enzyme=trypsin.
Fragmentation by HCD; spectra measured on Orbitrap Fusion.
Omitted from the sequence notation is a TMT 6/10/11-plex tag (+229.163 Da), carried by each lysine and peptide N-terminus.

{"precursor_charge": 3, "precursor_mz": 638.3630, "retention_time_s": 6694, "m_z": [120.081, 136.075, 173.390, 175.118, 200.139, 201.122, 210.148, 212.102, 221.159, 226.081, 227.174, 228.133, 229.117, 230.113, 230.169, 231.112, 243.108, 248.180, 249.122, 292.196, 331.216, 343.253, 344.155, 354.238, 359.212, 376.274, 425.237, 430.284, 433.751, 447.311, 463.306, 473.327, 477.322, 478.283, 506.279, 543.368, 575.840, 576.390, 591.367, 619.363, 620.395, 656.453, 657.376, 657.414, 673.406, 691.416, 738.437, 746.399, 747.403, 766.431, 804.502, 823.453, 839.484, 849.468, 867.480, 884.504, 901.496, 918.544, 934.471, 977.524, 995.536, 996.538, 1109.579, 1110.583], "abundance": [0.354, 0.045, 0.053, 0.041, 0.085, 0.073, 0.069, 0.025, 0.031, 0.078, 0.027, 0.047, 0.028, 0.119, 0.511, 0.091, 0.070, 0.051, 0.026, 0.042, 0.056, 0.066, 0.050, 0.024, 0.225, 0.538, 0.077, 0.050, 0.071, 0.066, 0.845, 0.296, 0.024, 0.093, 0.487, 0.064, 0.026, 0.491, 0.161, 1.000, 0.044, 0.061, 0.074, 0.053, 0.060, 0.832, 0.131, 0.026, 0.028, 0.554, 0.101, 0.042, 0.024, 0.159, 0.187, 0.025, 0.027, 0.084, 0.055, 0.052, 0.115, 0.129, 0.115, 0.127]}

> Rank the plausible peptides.
EFLFTQNIDLSK (near certain)

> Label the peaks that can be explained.
  619.363 b3
  463.306 y2
  691.416 y4
  766.431 b4
  376.274 y1
  230.169 cleaved tag
  576.390 y3
  506.279 b2
  120.081 immonium F
  359.212 b1
  867.480 b5
  591.367 a3
  849.468 b5-H2O
  738.437 a4
  996.538 b6 isotope
  1110.583 b7 isotope
  230.113 internal TQ
  995.536 b6
  1109.579 b7
  804.502 y5
  478.283 a2
  231.112 internal FT-H2O
  200.139 internal NI-CO
  918.544 y6
  201.122 internal LS
  243.108 internal QN
  673.406 y4-H2O
  331.216 a1
  977.524 b6-H2O
  344.155 internal TQN
  228.133 internal NI
  229.117 internal ID
  249.122 internal FT
  212.102 internal TQ-H2O
  839.484 a5

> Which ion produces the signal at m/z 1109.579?
What appears at m/z 1109.579 is b7, namely the first 7 residues (EFLFTQN), charge 1+.

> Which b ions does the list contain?
b1, b2, b3, b4, b5, b6 and b7.